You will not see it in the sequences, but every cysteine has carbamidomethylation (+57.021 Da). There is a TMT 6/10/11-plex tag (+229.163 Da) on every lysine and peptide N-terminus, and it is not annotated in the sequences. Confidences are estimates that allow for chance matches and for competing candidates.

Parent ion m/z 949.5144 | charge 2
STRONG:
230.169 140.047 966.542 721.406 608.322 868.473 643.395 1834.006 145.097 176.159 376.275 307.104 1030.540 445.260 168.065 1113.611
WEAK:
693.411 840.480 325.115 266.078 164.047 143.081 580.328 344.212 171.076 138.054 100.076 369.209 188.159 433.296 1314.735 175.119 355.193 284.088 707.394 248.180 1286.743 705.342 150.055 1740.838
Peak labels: whole tag (230.169), b1 (344.212), y1 (376.275), b2 (445.260), a3 (580.328), b3 (608.322), y4-CH4SO (643.395), a4 (693.411), y4 (707.394), b4 (721.406), a5 (840.480), b5 (868.473), y7-CH4SO (966.542), y7 (1030.540), y8-CH4SO (1113.611)
Best match: NTYIFPPEPSM[+15.9949]K (secure, 99%)
Formula: C82[13C]8H138N16[15N]2O24S; Mass error: +4.3 ppm; Explained intensity: 56%; Bond coverage: 7 of 11; Precursor neutral mass: 1897.014 Da; Residues whose order the peaks leave open: P6-E8, P9-M11

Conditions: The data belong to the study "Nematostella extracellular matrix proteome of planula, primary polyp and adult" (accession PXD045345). Source organism: Nematostella vectensis. Digestion: trypsin. Instrument: Q Exactive.